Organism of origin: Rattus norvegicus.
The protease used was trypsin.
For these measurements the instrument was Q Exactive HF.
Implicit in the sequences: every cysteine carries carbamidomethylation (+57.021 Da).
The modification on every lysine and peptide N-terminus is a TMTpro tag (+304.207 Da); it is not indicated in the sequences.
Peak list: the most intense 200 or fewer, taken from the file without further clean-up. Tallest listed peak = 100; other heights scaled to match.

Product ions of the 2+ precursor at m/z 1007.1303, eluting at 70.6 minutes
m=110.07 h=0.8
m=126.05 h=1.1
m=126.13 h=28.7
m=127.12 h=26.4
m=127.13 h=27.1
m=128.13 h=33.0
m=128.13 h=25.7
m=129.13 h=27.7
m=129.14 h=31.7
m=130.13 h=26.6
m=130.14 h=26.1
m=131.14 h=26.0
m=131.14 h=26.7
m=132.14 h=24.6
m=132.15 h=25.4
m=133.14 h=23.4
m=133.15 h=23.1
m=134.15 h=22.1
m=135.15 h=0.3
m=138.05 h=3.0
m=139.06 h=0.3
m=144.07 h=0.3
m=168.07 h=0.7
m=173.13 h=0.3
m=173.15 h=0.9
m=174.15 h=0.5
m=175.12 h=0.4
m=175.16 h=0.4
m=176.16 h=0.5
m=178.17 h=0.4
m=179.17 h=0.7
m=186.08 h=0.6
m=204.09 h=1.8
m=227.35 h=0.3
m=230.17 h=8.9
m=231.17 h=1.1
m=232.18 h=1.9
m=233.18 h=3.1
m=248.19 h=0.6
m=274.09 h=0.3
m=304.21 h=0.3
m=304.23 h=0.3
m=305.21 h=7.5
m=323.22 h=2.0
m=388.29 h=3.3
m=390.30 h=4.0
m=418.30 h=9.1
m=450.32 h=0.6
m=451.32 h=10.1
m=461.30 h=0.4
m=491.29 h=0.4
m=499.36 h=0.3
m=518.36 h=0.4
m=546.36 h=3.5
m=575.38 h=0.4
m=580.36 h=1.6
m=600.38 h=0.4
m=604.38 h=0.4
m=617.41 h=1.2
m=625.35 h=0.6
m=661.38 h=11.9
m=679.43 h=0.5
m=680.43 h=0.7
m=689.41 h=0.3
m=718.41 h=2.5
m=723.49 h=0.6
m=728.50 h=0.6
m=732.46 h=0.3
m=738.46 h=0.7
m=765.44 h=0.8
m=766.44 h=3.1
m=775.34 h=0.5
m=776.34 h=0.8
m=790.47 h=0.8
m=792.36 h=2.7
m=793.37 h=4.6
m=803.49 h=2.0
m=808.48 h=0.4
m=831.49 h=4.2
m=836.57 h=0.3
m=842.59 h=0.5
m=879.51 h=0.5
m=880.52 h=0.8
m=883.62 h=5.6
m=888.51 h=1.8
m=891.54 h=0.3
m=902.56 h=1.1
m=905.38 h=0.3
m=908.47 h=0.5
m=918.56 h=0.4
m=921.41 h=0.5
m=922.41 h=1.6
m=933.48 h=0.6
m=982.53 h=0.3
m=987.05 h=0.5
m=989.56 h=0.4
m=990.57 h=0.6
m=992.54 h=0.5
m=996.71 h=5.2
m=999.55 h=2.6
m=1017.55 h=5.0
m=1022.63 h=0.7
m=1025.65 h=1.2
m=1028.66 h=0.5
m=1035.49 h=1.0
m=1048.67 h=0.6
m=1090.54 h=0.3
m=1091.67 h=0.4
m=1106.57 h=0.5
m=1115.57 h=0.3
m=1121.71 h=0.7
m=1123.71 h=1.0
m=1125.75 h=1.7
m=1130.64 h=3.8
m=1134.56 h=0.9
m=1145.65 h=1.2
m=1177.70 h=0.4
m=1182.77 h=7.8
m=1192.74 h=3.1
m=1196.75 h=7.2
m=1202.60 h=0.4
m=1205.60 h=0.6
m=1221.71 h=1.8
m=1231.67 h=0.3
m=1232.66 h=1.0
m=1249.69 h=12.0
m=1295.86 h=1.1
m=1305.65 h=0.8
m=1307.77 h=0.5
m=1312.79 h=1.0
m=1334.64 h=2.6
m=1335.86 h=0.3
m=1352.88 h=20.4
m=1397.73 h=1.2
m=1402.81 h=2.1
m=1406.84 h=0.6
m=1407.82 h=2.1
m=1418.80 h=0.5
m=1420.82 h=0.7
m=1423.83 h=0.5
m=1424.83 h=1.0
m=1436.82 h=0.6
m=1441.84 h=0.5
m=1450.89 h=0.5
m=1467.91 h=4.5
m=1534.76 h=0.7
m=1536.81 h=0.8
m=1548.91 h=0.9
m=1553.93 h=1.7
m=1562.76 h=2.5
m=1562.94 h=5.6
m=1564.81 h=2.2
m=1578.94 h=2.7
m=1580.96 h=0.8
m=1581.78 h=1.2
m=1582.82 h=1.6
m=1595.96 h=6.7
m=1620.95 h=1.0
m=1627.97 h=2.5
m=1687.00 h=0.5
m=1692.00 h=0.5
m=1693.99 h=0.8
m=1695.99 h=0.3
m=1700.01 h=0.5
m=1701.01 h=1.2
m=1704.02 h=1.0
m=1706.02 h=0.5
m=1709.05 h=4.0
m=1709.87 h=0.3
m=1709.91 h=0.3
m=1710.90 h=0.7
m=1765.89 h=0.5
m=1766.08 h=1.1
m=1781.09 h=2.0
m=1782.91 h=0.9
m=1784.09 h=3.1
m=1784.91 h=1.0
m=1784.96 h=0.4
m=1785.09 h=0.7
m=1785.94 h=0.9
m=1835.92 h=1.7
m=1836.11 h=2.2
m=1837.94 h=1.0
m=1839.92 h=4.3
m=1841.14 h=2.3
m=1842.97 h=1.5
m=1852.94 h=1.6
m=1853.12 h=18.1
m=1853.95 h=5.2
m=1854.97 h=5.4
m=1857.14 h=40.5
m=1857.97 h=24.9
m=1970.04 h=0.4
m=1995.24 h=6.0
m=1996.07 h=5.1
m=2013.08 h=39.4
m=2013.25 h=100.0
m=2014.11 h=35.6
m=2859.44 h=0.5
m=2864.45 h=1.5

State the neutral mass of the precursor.
Applying (m/z − 1.00728) × 2 yields 2012.246 Da.

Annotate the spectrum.
451.32 -> y1, 883.62 -> y2, 996.71 -> y3, 1125.75 -> y4, 1182.77 -> y5, 1295.86 -> y6, 1352.88 -> y7, 1467.91 -> y8, 1595.96 -> y9, 418.30 -> b1, 546.36 -> b2, 661.38 -> b3, 718.41 -> b4, 831.49 -> b5, 888.51 -> b6, 1017.55 -> b7, 1130.64 -> b8, 1562.94 -> b9, 1578.94 -> y9-17, 999.55 -> b7-18, 390.30 -> a1, 518.36 -> a2, 803.49 -> a5, 989.56 -> a7, 2013.25 -> precursor, 732.46 -> internal GELK, 305.21 -> cleaved tag, 126.13 -> reporter, 127.12 -> reporter, 127.13 -> reporter, 128.13 -> reporter, 128.13 -> reporter, 129.13 -> reporter, 129.14 -> reporter, 130.13 -> reporter, 130.14 -> reporter, 131.14 -> reporter, 131.14 -> reporter, 132.14 -> reporter, 132.15 -> reporter, 133.14 -> reporter, 133.15 -> reporter, 134.15 -> reporter, 135.15 -> reporter

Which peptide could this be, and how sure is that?
* IQDGLGELKK	99%

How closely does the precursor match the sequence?
A theoretical m/z of 1007.1299 puts the error at +0.4 ppm.

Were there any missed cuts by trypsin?
No cut occurred after K9, so the count is 1.

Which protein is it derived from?
Cullin-1 (Cul1, A0A8I5Y0H0), residues 329 to 338.

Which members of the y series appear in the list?
y1, y2, y3, y4, y5, y6, y7, y8 and y9.